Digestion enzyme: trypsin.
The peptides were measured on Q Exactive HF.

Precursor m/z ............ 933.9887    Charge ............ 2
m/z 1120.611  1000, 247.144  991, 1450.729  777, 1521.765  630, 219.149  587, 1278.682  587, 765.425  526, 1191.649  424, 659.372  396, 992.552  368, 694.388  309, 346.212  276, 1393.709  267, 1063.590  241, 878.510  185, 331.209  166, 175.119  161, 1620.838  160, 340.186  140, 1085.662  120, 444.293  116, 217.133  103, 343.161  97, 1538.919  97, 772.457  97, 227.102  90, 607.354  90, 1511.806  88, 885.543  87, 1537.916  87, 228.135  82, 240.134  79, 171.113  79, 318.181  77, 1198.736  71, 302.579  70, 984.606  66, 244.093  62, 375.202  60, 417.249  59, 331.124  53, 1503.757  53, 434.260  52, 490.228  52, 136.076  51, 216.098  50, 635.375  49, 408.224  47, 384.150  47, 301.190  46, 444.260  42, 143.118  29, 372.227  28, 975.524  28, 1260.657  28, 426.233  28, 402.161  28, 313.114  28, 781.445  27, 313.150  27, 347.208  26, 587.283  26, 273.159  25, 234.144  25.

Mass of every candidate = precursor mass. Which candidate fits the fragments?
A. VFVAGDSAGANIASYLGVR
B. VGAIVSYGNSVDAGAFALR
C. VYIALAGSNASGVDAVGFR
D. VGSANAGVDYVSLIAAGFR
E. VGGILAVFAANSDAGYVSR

Choice A, VFVAGDSAGANIASYLGVR. Matched b and y fragment ions: 19 for A, 2 for B, 1 for C, 1 for D and 1 for E.

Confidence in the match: near certain
Labelled peaks: 136.076 -> imm Y, 143.118 -> internal-VA-CO, 171.113 -> internal-VA, 175.119 -> y1+, 216.098 -> internal-SAG, 219.149 -> a2+, 228.135 -> internal-NI, 244.093 -> internal-AGD, 247.144 -> b2+, 318.181 -> internal-FVA, 331.124 -> internal-AGDS, 331.209 -> y3+, 343.161 -> internal-VAGD, 346.212 -> b3+, 375.202 -> internal-FVAG, 417.249 -> b4+, 444.293 -> y4+, 607.354 -> y5+, 694.388 -> y6+, 765.425 -> y7+, 878.510 -> y8+, 975.524 -> y9-NH3+, 992.552 -> y9+, 1063.590 -> y10+, 1120.611 -> y11+, 1191.649 -> y12+, 1278.682 -> y13+, 1393.709 -> y14+, 1450.729 -> y15+, 1503.757 -> y16-H2O+, 1521.765 -> y16+, 1620.838 -> y17+
Likely also present: AEKPELLTVILPQSLSK (2+), giving 234.144 -> y2+, 426.233 -> b4+, 434.260 -> y4+, 659.372 -> y6+, 772.457 -> y7+, 781.445 -> b7+, 885.543 -> y8+, 984.606 -> y9+, 1085.662 -> y10+, 1198.736 -> y11+, 1537.916 -> y14+